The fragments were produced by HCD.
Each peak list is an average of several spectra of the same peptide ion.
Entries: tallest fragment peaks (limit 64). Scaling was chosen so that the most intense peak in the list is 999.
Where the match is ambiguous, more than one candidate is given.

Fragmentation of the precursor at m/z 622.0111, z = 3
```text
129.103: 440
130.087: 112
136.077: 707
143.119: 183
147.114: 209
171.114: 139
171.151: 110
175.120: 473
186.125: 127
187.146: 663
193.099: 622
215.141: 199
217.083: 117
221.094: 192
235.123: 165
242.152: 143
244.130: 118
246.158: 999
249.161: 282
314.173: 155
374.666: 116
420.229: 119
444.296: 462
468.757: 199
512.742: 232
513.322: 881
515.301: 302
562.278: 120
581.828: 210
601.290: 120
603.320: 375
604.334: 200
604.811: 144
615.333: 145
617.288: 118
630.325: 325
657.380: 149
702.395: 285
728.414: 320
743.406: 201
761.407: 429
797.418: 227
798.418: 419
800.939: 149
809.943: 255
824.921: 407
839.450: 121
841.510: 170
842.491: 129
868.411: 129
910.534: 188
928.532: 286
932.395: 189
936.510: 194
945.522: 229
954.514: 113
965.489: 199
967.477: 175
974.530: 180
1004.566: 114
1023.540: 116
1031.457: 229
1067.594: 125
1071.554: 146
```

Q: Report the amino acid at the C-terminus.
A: R = arginine.

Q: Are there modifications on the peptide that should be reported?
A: Yes, the peptide has cyclisation to pyroglutamate on E1.

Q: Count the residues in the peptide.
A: Length: 16 residues.

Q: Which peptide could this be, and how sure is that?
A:
#1 E[-18.0106]RFTVLISPHVNKDAR, 99%

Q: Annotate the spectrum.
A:
175.120: y(1)+
246.158: y(2)+
420.229: y(7)++
468.757: y(8)++
581.828: b(10)++
603.320: y(5)+
604.334: y(5)+ isotope
615.333: b(5)+
702.395: y(6)+
728.414: b(6)+
800.939: b(14)-H2O++
809.943: b(14)++
839.450: y(7)+
841.510: b(7)+
928.532: b(8)+
936.510: y(8)+
1023.540: y(9)+

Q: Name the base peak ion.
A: m/z 246.158 is due to y(2)+, that is, the last 2 residues (AR), charge 1+.

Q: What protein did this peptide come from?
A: Small ribosomal subunit protein uS10 (rpsJ, P0A7R5), residues 47 to 62.